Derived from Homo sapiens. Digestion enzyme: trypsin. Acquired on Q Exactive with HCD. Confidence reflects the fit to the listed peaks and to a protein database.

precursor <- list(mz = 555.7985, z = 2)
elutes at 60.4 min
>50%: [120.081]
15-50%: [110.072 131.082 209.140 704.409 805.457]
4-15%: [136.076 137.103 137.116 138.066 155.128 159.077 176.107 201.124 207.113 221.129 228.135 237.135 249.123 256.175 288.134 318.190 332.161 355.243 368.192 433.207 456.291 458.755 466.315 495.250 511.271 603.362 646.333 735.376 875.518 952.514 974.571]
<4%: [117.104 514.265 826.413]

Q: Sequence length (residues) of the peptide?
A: It has 10 residues.

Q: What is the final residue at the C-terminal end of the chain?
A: Lysine, symbol K.

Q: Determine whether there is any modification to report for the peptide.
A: Yes. To be listed: a heavy SILAC label on K10.

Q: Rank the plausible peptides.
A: ASFTTFTVTK(+8)
Chance of being right: 0.99
Other contenders: -

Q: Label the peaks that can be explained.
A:
m/z 120.081: imm. F
m/z 131.082: a2
m/z 137.116: y1-18
m/z 155.128: y1
m/z 159.077: b2
m/z 201.124: internal TV
m/z 221.129: internal FT-28
m/z 249.123: internal FT
m/z 256.175: y2
m/z 288.134: b3-18
m/z 355.243: y3
m/z 456.291: y4
m/z 603.362: y5
m/z 704.409: y6
m/z 805.457: y7

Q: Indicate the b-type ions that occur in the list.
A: b2.

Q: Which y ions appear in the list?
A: y1, y2, y3, y4, y5, y6 and y7.

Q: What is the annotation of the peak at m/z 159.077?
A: That peak, m/z 159.077, is b2: the first 2 residues (AS), charge 1+.